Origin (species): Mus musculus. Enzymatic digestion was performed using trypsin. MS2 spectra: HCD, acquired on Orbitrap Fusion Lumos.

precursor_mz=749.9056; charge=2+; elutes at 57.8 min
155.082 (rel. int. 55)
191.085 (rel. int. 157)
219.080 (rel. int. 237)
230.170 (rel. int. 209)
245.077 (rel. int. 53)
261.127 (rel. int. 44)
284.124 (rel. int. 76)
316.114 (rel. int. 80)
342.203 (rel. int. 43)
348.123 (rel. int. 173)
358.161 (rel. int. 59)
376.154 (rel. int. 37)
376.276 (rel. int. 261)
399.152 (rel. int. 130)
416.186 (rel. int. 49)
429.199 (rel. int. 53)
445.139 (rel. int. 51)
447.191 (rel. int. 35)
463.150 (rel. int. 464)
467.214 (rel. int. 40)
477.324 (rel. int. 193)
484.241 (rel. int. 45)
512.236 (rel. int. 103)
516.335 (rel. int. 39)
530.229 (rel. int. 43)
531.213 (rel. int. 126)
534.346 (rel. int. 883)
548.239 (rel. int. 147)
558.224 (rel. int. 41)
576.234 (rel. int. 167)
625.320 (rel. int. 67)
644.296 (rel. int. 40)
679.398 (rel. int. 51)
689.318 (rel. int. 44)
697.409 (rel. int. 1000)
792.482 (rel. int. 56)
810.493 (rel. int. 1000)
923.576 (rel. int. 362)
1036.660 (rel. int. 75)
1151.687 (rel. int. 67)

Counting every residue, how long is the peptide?
11 residues in total.

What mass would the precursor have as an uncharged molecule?
1497.797 Da, calculated as (m/z − 1.00728) × 2.

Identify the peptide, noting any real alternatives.
M[Oxidation]AEDLILYGTK[TMT6plex]
Estimated probability: 0.99

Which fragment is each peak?
376.276 y1, 477.324 y2, 534.346 y3, 697.409 y4, 810.493 y5, 923.576 y6, 1036.660 y7, 1151.687 y8, 219.080 b2, 348.123 b3, 463.150 b4, 576.234 b5, 689.318 b6, 516.335 y3-H2O, 679.398 y4-H2O, 792.482 y5-H2O, 155.082 b2-CH4SO, 284.124 b3-CH4SO, 399.152 b4-CH4SO, 445.139 b4-H2O, 512.236 b5-CH4SO, 558.224 b5-H2O, 625.320 b6-CH4SO, 191.085 a2, 548.239 a5, 245.077 internal ED, 316.114 internal AED, 342.203 internal DLI, 358.161 internal EDL, 429.199 internal AEDL, 230.170 cleaved tag

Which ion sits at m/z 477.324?
The peak at m/z 477.324 is assigned to y2, which represents the last 2 residues (TK), charge 1+.

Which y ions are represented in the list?
y1, y2, y3, y4, y5, y6, y7 and y8.